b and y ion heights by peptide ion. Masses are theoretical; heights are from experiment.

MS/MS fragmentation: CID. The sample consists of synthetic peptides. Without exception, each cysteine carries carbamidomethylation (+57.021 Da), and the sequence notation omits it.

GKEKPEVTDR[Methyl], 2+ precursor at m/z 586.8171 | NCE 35
186.12 [210] [b2]
189.13 [210] [y1]
270.66 [60] [b5(2+)]
304.16 [120] [y2]
315.17 [260] [b3]
317.16 [20] [y5(2+)]
365.69 [20] [y6(2+)]
384.72 [10] [b7(2+)]
405.21 [60] [y3]
429.74 [60] [y7(2+)]
443.26 [20] [b4]
492.75 [100] [b9(2+)]
494.26 [190] [y8(2+)]
504.28 [200] [y4]
540.31 [90] [b5]
558.31 [350] [y9(2+)]
669.36 [20] [b6]
858.47 [929] [y7]
869.47 [130] [b8]
984.50 [320] [b9]
987.51 [999] [y8]

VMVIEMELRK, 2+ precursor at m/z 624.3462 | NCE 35
231.12 [405] [b2]
303.21 [72] [y2]
330.18 [275] [b3]
338.69 [14] [y5(2+)]
403.22 [29] [y6(2+)]
416.30 [275] [y3]
443.27 [101] [b4]
459.76 [261] [y7(2+)]
509.29 [999] [y8(2+)]
545.34 [203] [y4]
551.29 [101] [b9(2+)]
572.31 [145] [b5]
574.81 [622] [y9(2+)]
676.38 [550] [y5]
703.35 [43] [b6]
805.42 [898] [y6]
832.39 [72] [b7]
918.51 [796] [y7]
945.48 [14] [b8]
1017.58 [565] [y8]
1101.58 [232] [b9]

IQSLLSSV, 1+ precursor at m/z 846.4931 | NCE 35
242.15 [20] [b2]
329.18 [190] [b3]
405.23 [80] [y4]
442.27 [500] [b4]
518.32 [130] [y5]
555.35 [819] [b5]
605.35 [380] [y6]
642.38 [509] [b6]
729.41 [999] [b7]
733.41 [80] [y7]

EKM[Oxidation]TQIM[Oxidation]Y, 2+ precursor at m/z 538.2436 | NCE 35
182.08 [519] [y1]
258.14 [40] [b2]
329.12 [999] [y2]
374.19 [40] [b6(2+)]
405.18 [80] [b3]
442.20 [919] [y3]
447.71 [839] [b7(2+)]
473.72 [240] [y7(2+)]
506.23 [400] [b4]
570.26 [80] [y4]
634.29 [400] [b5]
671.31 [200] [y5]
747.37 [200] [b6]
818.34 [160] [y6]
894.41 [280] [b7]

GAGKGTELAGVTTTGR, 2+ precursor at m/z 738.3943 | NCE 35
232.14 [10] [y2]
314.18 [60] [b4]
333.19 [30] [y3]
371.20 [60] [b5]
434.24 [110] [y4]
472.25 [80] [b6]
535.28 [529] [y5]
581.81 [20] [y12(2+)]
601.29 [160] [b7]
622.83 [10] [b14(2+)]
634.35 [120] [y6]
645.85 [270] [y13(2+)]
674.36 [470] [y14(2+)]
691.37 [809] [y7]
709.88 [40] [y15(2+)]
714.38 [250] [b8]
762.41 [679] [y8]
785.42 [280] [b9]
842.44 [60] [b10]
875.49 [519] [y9]
941.51 [250] [b11]
1004.54 [330] [y10]
1042.55 [60] [b12]
1105.58 [230] [y11]
1143.60 [40] [b13]
1162.61 [999] [y12]
1244.65 [30] [b14]
1301.67 [20] [b15]

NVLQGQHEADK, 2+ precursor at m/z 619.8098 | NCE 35
214.12 [180] [b2]
262.14 [50] [y2]
327.20 [210] [b3]
333.18 [80] [y3]
455.26 [50] [b4]
456.71 [30] [y8(2+)]
462.22 [100] [y4]
489.24 [10] [b9(2+)]
512.28 [30] [b5]
513.25 [999] [y9(2+)]
546.76 [20] [b10(2+)]
562.79 [360] [y10(2+)]
599.28 [150] [y5]
640.34 [20] [b6]
727.34 [50] [y6]
777.40 [80] [b7]
784.36 [709] [y7]
906.44 [100] [b8]
912.42 [350] [y8]
977.48 [90] [b9]
1025.50 [579] [y9]
1092.51 [140] [b10]